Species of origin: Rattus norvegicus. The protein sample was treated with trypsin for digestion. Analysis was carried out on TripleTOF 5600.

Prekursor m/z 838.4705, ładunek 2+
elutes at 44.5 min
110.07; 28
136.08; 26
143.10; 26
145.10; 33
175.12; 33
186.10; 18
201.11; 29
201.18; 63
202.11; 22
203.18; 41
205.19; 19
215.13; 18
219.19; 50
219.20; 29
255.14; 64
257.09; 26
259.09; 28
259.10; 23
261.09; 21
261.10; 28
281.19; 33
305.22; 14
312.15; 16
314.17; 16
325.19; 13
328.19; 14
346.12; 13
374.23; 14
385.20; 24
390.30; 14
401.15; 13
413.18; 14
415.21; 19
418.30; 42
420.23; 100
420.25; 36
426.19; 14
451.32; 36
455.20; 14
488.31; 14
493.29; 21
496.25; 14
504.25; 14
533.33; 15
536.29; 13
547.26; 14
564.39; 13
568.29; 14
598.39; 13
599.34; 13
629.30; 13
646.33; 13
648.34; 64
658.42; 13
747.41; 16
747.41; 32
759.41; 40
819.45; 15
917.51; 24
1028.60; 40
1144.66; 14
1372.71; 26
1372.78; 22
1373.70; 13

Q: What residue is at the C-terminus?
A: The residue is arginine (R).

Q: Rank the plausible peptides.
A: {"(+304.21)-DLDVAVLVGSMPR": 0.99}

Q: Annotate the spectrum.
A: y1 175.12 | y2-NH3 255.14 | y3-H2O 385.20 | b1 420.23 | b2 533.33 | y5 547.26 | y6-NH3 629.30 | y6 646.33 | b3 648.34 | b4 747.41 | y7 759.41 | b6 917.51 | y10 1028.60

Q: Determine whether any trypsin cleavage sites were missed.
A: None.

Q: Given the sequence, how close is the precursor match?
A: Calculated m/z: 838.4713; error: -1.0 ppm.

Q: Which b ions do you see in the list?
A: b1, b2, b3, b4 and b6.

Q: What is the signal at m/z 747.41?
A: The peak at m/z 747.41 is b4: the first 4 residues (DLDV), charge 1+.